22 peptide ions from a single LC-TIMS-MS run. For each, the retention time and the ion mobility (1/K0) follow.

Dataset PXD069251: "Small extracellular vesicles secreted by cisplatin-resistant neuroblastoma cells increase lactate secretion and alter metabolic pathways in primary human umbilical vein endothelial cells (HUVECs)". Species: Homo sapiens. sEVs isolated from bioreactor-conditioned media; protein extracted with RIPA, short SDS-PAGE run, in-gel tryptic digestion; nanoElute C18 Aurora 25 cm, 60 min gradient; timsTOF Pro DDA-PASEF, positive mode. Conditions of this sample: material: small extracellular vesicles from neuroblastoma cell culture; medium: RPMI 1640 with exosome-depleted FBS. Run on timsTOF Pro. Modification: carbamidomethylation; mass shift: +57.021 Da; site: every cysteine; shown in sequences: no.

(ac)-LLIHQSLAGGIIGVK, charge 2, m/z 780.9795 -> 1/K0 1.091, RT 45.1 min
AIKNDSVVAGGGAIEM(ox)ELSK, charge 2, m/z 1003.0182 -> 1/K0 1.189, RT 28.8 min
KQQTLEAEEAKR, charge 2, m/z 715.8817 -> 1/K0 0.985, RT 7.6 min
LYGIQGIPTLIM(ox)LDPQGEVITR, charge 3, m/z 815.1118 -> 1/K0 0.971, RT 55.5 min
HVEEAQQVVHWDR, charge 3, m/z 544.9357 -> 1/K0 0.854, RT 17.4 min
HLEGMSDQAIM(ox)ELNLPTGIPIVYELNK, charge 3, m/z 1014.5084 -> 1/K0 1.043, RT 53.3 min
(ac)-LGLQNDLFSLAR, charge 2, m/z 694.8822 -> 1/K0 0.983, RT 50.6 min
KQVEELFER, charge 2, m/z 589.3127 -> 1/K0 0.910, RT 19.3 min
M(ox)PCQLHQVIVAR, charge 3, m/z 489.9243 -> 1/K0 0.823, RT 17.5 min
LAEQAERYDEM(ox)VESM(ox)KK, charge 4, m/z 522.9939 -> 1/K0 0.789, RT 15.2 min
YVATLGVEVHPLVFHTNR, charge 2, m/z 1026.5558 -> 1/K0 1.272, RT 34.2 min
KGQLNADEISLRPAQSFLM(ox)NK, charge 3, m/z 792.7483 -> 1/K0 1.014, RT 32.9 min
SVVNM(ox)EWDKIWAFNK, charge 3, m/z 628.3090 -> 1/K0 0.866, RT 42.6 min
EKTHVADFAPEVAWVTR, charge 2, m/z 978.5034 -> 1/K0 1.149, RT 34.5 min
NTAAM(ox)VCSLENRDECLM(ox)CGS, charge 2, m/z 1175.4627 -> 1/K0 1.180, RT 24.8 min
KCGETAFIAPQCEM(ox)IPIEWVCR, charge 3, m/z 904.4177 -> 1/K0 0.947, RT 43.1 min
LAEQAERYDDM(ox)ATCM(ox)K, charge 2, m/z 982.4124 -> 1/K0 1.136, RT 14.0 min
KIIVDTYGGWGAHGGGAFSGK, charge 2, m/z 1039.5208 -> 1/K0 1.213, RT 27.3 min
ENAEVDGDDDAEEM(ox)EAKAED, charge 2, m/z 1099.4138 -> 1/K0 1.142, RT 16.3 min
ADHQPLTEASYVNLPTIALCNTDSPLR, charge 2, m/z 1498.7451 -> 1/K0 1.392, RT 46.0 min
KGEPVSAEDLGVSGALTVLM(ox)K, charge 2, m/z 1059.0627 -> 1/K0 1.222, RT 40.2 min
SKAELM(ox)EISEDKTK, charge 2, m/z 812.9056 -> 1/K0 1.044, RT 10.8 min